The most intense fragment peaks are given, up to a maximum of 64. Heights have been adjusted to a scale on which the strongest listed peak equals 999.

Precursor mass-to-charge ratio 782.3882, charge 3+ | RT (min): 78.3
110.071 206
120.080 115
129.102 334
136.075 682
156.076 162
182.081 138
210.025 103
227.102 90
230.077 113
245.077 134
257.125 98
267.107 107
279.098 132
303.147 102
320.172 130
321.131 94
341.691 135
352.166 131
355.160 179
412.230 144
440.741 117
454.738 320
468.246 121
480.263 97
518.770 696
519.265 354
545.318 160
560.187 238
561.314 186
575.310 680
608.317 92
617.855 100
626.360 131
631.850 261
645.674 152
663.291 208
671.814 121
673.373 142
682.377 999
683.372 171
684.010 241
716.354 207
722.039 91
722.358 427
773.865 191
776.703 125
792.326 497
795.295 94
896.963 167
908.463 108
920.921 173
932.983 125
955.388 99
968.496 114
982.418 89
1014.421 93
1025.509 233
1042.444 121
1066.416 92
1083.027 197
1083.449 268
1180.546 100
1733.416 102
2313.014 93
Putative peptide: RQLFHPEQLITGKEDAAN[Deamidated]NY (20%); RQIFHPEQLITGKEDAAN[Deamidated]NY (20%); none of these (60%)
Mass alone cannot separate the I and L versions.
What each peak is under the best match: 182.081 (y1), 982.418 (y9), 1083.449 (y10), 545.318 (b4), 682.377 (b5), 341.691 (b5^2), 908.463 (b7), 454.738 (b7^2), 518.770 (b8^2), 575.310 (b9^2), 631.850 (b10^2), 896.963 (b15^2), 1025.509 (b18^2), 279.098 (y2-NH3), 1066.416 (y10-NH3), 673.373 (b11-H2O^2), 776.703 (parent-NH3^3), 227.102 (int(PE)), 230.077 (int(N[Deamidated]N)), 245.077 (int(ED)), 355.160 (int(PEQ)), 468.246 (int(PEQL)), 110.071 (H immonium), 120.080 (F immonium), 136.075 (Y immonium)

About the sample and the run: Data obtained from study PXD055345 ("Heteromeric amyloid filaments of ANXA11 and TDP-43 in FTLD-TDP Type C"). Organism: Homo sapiens. Experimental condition: material: prefrontal cortex, sarkosyl-insoluble filament extract; clinical group: FTLD-TDP type C; extract: sarkosyl-insoluble, chymotrypsin digest; fraction: 5. Proteolytic enzyme: chymotrypsin. Acquisition details: instrument Q Exactive Plus, fragmentation HCD.